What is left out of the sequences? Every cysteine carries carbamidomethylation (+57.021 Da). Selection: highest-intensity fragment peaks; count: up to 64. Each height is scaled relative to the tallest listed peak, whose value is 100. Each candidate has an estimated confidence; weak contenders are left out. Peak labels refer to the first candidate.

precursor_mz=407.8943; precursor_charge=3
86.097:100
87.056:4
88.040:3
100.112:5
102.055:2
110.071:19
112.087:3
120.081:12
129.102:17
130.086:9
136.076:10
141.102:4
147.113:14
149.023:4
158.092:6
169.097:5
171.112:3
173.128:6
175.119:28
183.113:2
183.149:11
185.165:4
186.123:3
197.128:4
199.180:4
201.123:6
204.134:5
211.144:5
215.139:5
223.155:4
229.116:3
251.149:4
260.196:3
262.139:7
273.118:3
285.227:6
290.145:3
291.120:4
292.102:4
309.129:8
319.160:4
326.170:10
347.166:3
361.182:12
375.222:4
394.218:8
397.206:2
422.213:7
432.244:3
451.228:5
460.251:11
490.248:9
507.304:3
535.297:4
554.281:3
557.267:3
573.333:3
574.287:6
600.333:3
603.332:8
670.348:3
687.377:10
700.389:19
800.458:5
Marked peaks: 86.10 L/I immonium, 87.06 N immonium, 88.04 D immonium, 110.07 H immonium, 112.09 R-17 immonium, 158.09 y1-17, 171.11 b2, 175.12 y1, 223.16 internal HI-28, 251.15 internal HI, 273.12 y2-17, 290.15 y2, 309.13 internal GNH, 361.18 y3, 394.22 a4, 422.21 b4, 460.25 y4, 507.30 a5, 535.30 b5, 557.27 y5-17, 574.29 y5, 670.35 y6-17, 687.38 y6, 800.46 y7
Proposed peptide: LGNHILNVADR
Match confidence: high, 99%
Calculated monoisotopic mass: 1220.6626 Da | Mass error: -1.2 ppm | Explained intensity: 52% | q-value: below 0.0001 | Neutral mass: 1220.661 Da | Order taken from the database: L1-G2, N3-H4

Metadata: Organism: Schistosoma mansoni. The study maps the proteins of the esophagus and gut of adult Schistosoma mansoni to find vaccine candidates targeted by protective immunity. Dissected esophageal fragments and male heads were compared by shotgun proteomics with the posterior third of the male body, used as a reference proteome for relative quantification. Sample conditions: material: male posterior third (back end); time: adult, 45 days after mouse infection; sex: male. For digestion, trypsin was used.